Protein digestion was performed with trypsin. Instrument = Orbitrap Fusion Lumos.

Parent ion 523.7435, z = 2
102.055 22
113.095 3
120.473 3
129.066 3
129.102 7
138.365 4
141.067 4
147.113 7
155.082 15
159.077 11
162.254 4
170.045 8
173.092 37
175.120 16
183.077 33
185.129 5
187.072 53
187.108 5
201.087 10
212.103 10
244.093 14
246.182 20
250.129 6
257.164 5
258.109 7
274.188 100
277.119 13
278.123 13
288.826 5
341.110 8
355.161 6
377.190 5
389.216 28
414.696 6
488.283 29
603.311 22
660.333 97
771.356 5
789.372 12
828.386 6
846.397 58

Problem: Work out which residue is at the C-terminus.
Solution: R (arginine).

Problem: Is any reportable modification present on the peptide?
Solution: No, nothing to report.

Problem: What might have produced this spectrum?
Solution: EAGEGDVDVR - 99%

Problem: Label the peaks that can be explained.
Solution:
| m/z | ion |
|---|---|
| 102.06 | a(1) |
| 129.07 | internal-AG |
| 159.08 | internal-GE-CO |
| 173.09 | a(2) |
| 175.12 | y(1) |
| 183.08 | b(2)-H2O |
| 187.07 | internal-GE |
| 201.09 | b(2) |
| 244.09 | internal-GEG |
| 257.16 | y(2)-NH3 |
| 258.11 | b(3) |
| 274.19 | y(2) |
| 389.22 | y(3) |
| 414.70 | y(8)-H2O^2 |
| 488.28 | y(4) |
| 603.31 | y(5) |
| 660.33 | y(6) |
| 789.37 | y(7) |
| 828.39 | y(8)-H2O |
| 846.40 | y(8) |

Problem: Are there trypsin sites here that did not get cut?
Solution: None were missed.

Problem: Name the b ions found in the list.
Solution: b2 and b3.